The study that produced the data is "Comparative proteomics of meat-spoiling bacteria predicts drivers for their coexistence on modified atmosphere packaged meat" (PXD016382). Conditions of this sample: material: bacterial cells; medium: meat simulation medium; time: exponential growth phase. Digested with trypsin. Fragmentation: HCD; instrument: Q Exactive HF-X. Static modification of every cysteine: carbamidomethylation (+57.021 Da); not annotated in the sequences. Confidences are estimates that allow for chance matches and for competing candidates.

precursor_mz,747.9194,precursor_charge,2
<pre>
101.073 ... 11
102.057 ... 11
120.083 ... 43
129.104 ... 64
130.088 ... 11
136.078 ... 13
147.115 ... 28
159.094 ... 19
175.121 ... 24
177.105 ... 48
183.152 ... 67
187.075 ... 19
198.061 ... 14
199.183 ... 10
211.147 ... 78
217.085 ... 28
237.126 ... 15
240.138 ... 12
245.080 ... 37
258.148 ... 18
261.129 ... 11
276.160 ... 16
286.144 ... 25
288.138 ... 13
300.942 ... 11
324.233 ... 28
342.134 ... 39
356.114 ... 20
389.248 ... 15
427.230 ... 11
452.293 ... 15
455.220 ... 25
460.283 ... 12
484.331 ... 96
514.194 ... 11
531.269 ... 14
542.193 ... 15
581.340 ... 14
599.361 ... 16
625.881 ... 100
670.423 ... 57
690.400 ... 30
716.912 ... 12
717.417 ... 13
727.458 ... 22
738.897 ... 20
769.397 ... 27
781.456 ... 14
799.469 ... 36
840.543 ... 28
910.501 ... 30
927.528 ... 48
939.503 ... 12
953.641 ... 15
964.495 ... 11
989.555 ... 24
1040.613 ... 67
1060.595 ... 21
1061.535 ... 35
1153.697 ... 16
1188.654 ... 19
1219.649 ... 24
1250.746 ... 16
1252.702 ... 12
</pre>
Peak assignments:
y1 +K	147.12
y2 +E	276.16
y3 +L	389.25
y4 +A	460.28
y6 +PL	670.42
y7 +E	799.47
y8 +Q	927.53
y9 +L	1040.61
y10 +L	1153.70
y11 +P	1250.75
y11^2	625.88
y12^2 +E	690.40
b2 +DE	245.08
b3 +P	342.13
b4 +L	455.22
y1-H2O	129.10
y1-NH3	130.09
y2-H2O	258.15
y7-H2O	781.46
y8-NH3	910.50
a2	217.09
int. PLL	324.23
int. PLLQ	452.29
int. PLLQE	581.34
imm Q	101.07
imm E	102.06
Leading candidate: DEPLLQEPLALEK
Certainty: 0.99
Modifications: none
Formula: C67H111N15O23
Mass error: +17.7 ppm
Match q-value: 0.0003
Protein match: UPF0637 protein CNY62_02315 (CNY62_02315, A0A1D2LTP5)
Residues the ladder does not order: P8-L9